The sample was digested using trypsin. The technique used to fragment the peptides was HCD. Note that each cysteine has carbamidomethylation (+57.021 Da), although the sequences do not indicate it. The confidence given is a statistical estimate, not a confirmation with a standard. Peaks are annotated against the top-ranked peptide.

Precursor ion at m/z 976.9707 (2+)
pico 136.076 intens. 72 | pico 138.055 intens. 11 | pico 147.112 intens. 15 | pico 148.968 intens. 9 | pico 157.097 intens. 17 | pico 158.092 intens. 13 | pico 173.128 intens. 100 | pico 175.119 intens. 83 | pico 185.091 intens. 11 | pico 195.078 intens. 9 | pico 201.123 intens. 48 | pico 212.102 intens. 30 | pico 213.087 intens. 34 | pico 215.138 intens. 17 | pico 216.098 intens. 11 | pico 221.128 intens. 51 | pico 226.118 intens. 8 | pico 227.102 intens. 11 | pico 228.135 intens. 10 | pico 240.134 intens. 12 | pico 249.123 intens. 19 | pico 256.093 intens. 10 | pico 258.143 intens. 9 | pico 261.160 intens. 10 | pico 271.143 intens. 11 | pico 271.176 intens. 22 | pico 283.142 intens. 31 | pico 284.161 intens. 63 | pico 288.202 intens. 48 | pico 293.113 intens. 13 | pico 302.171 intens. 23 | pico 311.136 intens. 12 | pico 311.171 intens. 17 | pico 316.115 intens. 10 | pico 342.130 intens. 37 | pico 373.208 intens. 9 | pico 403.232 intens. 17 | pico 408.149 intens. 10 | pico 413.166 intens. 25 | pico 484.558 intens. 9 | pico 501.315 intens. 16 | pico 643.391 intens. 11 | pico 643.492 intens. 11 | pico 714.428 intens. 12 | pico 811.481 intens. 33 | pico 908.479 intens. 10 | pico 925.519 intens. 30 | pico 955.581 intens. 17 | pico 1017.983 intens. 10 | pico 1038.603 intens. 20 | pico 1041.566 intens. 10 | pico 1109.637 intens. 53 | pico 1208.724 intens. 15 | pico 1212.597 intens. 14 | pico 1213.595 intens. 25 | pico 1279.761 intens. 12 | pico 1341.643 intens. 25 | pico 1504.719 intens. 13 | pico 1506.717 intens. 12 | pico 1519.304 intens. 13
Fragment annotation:
173.128 → a2
175.119 → y1
136.076 → Y immonium
284.161 → b3-H2O
221.128 → int(TF-CO)
201.123 → b2
288.202 → y2
811.481 → y7
283.142 → int(FY-CO)
212.102 → int(NP)
925.519 → y8
1341.643 → y12
302.171 → b3
271.176 → y2-NH3
249.123 → int(TF)
311.171 → int(PNV)
215.138 → int(IT)
501.315 → y4
1212.597 → y11
293.113 → int(YE)
158.092 → y1-NH3
1504.719 → y13
311.136 → int(FY)
714.428 → y6
Best match: SITFYEGDDNPNVNVLR [99%]
Modified residues: none; Molecular formula: C85H129N23O30; Calculated monoisotopic mass: 1951.9276 Da; Cleavages seen: 11 of 16; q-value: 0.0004; Neutral mass: 1951.927 Da